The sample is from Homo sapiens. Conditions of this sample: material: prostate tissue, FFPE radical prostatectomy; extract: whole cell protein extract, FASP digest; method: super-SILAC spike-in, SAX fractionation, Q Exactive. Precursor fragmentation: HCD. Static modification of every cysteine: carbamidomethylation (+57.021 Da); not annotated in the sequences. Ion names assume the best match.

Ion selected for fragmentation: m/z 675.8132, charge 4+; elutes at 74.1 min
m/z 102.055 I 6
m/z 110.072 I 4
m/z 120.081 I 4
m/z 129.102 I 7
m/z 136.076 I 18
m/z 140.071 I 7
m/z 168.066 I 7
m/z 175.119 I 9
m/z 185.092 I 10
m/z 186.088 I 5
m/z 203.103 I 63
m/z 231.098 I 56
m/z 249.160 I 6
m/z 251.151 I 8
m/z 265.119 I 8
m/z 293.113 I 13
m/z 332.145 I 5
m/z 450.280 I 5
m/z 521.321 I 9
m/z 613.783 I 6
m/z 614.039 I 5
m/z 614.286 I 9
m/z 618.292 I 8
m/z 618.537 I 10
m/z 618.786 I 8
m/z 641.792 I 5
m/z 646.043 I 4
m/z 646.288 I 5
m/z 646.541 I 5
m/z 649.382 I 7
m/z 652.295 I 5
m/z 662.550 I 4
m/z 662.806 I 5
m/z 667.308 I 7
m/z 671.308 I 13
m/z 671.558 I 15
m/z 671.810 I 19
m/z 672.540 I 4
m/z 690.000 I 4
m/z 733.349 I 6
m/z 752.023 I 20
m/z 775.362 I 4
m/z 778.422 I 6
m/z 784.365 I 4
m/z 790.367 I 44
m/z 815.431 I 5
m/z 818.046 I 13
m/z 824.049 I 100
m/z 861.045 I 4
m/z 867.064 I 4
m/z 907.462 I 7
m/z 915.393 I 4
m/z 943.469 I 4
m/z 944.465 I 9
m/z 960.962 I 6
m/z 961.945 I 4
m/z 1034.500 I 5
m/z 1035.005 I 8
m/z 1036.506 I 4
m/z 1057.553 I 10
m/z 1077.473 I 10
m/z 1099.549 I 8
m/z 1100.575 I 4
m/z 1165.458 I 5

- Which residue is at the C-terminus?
  The residue is arginine (R).

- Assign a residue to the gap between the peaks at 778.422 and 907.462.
  Taking the difference yields 129.040, in agreement with glutamate (E), residue mass 129.043.

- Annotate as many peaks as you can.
  102.055 = Imm-E, 120.081 = Imm-F, 175.119 = y1, 203.103 = a2, 231.098 = b2, 332.145 = b3, 450.280 = y3, 521.321 = y4, 618.292 = y21(4+), 618.537 = y21(4+) 13C, 618.786 = y21(4+) 13C2, 641.792 = y10(2+), 649.382 = y5, 671.308 = precursor-18(4+), 671.558 = precursor-17(4+), 671.810 = precursor-17(4+) 13C, 690.000 = y17(3+), 752.023 = y19(3+), 778.422 = y6, 790.367 = y13(2+), 824.049 = y21(3+), 867.064 = y22(3+), 907.462 = y7, 960.962 = y16(2+), 1034.500 = y17(2+), 1035.005 = y17(2+) 13C, 1036.506 = y8

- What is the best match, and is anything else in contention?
  TETN(deam)GEFGKRPAEDMEEEQAFKR 95%